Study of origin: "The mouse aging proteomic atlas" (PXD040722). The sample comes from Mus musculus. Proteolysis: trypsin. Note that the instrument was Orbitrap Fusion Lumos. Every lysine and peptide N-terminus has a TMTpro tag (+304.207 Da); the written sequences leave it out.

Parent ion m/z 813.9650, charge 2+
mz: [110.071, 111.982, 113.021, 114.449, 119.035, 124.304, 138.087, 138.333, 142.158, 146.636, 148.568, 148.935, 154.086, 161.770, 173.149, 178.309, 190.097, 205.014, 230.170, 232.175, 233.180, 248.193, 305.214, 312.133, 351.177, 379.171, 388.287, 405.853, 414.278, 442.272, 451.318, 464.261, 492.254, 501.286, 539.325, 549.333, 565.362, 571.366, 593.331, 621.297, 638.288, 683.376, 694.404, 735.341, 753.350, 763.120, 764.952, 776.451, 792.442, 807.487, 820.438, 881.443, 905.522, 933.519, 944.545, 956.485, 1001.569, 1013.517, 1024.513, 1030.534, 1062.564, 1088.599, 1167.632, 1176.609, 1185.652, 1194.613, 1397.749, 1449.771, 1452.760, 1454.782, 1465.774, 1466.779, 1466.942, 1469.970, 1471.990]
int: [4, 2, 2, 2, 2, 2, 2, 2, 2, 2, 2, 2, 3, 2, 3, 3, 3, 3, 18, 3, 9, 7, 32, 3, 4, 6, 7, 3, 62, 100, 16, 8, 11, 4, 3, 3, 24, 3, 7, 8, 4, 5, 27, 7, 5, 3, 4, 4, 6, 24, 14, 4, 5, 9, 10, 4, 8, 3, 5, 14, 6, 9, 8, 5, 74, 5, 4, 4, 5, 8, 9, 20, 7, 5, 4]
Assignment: HPSGHLENK
Est. probability: 99%
Modifications: only the fixed ones | Theoretical neutral mass: 1625.9135 Da | Share of listed intensity explained: 68% | Bond coverage: 8 of 8 | Protein's organism: Mus musculus | Measured neutral mass: 1625.915 Da
Matched peaks:
451.32,y1 +K
565.36,y2 +N
694.40,y3 +E
807.49,y4 +L
944.55,y5 +H
1001.57,y6 +G
501.29,y6 2+
1088.60,y7 +S
1185.65,y8 +P
593.33,y8 2+
442.27,b1 +H
539.33,b2 +P
683.38,b4 +SG
820.44,b5 +H
933.52,b6 +L
1062.56,b7 +E
1176.61,b8 +N
464.26,y5-NH3 2+
1167.63,y8-H2O
414.28,a1
792.44,a5
905.52,a6
379.17,internal PSGH
492.25,internal PSGHL
621.30,internal PSGHLE
110.07,H immonium
305.21,intact tag